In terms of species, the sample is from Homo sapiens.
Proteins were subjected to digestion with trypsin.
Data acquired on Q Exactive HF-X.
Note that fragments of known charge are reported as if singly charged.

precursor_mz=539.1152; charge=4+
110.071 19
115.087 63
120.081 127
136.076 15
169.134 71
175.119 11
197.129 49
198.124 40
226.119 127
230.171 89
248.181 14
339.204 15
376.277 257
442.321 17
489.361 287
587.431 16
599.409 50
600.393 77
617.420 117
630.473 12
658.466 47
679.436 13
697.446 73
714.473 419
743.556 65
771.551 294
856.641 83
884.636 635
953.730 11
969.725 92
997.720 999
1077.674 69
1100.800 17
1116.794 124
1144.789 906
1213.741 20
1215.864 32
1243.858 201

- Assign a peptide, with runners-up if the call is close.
  [+229.1629]-K[+229.1629]AIIIFVPVPQLK[+229.1629]
Chance of being right: 99%

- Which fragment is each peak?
  imm F 120.081; internal VP-CO 169.134; internal VP 197.129; internal PQ-CO 198.124; internal PQ 226.119; cleaved tag 230.171; internal PQL 339.204; y1 376.277; y2 489.361; b1 587.431; y3-H2O 599.409; y3-NH3 600.393; y3 617.420; a2 630.473; b2 658.466; y4-NH3 697.446; y4 714.473; a3 743.556; b3 771.551; a4 856.641; b4 884.636; a5 969.725; b5 997.720; a6 1116.794; b6 1144.789; a7 1215.864; b7 1243.858